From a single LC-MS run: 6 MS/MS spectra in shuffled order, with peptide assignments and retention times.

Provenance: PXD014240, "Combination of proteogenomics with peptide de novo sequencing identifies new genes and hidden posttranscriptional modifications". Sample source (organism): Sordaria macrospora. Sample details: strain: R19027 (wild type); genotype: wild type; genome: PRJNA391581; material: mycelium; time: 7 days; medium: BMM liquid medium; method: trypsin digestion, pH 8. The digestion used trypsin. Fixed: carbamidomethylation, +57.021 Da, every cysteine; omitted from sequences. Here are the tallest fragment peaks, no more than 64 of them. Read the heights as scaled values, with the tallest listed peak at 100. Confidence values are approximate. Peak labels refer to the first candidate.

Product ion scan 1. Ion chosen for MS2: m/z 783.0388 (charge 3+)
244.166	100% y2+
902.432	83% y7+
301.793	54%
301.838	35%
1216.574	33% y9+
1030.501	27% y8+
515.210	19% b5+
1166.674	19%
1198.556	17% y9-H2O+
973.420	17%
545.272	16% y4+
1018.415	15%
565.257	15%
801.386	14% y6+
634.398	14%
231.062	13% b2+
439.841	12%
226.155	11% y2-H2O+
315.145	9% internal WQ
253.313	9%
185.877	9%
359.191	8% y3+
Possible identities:
  N[+0.9840]DGNLLQDFIWQTQQWDPK - strong
  NDGN[+0.9840]LLQDFIWQTQQWDPK - very weak
Elution time: 114.7 minutes

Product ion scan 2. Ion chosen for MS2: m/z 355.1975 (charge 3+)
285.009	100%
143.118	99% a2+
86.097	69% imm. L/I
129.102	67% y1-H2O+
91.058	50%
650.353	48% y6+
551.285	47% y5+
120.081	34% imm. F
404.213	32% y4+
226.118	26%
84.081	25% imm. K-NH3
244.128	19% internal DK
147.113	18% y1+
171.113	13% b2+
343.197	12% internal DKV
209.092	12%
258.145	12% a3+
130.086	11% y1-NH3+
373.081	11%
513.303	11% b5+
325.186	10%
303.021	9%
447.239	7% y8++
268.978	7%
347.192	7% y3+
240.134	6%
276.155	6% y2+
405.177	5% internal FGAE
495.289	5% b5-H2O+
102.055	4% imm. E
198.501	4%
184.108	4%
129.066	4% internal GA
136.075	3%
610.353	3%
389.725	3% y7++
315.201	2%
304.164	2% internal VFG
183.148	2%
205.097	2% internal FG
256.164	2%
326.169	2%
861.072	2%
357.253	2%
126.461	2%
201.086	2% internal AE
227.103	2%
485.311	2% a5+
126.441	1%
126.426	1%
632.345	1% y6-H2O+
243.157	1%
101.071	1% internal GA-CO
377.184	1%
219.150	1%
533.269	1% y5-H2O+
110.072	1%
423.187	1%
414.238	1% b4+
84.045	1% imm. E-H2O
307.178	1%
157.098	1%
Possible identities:
  GLDKVFGAEK - very strong
Elution time: 25.0 minutes

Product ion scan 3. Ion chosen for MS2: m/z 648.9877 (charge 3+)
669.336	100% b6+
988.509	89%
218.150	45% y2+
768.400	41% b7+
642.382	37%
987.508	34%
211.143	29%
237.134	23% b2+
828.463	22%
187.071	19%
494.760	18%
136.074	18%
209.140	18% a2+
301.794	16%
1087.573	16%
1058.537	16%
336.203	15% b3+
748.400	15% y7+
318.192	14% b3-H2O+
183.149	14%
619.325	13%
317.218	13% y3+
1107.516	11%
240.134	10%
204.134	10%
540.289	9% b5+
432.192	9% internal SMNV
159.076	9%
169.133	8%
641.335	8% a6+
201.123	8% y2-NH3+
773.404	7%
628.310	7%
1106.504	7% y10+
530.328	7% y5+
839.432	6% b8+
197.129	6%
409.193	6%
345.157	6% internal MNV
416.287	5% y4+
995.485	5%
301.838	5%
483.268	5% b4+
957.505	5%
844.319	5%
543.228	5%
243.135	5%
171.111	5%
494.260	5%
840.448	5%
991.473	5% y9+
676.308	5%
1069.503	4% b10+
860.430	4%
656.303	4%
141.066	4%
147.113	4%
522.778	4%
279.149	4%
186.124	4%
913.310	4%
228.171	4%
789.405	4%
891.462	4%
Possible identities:
  HVVFGEVADDQSMNVVKA - very strong
Elution time: 50.5 minutes

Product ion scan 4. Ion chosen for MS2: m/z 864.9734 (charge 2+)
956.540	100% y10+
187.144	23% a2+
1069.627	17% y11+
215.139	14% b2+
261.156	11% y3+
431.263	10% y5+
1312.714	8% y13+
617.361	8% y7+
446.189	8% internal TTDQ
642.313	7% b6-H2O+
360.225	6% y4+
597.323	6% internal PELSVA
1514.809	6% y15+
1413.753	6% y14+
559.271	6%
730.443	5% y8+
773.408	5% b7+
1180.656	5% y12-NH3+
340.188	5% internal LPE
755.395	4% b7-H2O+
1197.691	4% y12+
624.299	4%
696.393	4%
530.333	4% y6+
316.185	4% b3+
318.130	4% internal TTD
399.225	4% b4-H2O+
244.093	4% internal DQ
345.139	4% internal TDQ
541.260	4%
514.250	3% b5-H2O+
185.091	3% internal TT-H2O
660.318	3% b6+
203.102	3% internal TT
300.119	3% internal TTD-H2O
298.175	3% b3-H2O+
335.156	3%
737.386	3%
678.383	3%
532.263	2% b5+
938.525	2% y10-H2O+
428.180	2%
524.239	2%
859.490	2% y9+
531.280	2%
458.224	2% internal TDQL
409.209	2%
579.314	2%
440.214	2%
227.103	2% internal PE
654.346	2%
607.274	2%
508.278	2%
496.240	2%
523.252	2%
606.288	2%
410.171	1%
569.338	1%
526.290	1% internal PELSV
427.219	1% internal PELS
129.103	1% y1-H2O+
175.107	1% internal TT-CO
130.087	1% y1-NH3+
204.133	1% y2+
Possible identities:
  TITTDQLPELSVAVGGK - very strong
Elution time: 66.4 minutes

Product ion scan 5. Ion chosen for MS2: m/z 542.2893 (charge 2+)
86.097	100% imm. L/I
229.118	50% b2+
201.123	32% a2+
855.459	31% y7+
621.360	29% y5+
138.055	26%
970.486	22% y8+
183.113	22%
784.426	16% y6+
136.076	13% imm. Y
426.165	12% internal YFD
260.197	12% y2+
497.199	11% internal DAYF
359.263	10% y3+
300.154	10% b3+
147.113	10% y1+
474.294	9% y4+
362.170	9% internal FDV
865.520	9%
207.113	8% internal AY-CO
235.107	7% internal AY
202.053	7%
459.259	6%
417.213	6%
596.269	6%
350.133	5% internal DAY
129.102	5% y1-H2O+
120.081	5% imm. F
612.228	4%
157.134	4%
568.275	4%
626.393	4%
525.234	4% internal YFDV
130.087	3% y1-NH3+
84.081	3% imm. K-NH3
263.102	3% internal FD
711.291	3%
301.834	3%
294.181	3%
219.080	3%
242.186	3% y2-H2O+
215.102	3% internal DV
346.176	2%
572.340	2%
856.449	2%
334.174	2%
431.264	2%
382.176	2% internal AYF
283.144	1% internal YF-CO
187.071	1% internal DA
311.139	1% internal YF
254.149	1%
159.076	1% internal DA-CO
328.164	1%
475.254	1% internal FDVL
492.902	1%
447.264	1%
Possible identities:
  LDAYFDVLK - very strong
Elution time: 63.6 minutes

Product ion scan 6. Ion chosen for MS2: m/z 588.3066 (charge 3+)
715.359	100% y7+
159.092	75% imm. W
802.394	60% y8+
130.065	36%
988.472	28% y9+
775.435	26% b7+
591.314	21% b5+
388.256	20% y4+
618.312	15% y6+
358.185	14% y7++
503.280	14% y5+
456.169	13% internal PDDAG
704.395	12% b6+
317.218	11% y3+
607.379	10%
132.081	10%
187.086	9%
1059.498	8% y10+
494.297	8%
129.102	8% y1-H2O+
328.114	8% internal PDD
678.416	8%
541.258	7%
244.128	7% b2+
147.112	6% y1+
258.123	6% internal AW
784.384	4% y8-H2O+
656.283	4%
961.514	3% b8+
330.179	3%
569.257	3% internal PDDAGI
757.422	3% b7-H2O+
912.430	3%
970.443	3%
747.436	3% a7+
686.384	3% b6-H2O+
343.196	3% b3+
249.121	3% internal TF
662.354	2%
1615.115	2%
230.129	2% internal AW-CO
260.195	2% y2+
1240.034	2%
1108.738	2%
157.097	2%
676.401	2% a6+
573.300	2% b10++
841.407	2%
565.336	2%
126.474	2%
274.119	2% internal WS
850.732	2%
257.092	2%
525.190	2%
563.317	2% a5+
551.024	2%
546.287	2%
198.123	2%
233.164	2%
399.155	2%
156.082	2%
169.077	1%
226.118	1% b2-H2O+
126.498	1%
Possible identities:
  N[+0.9840]KVTFIAWSPDDAGIK - very strong
Elution time: 69.4 minutes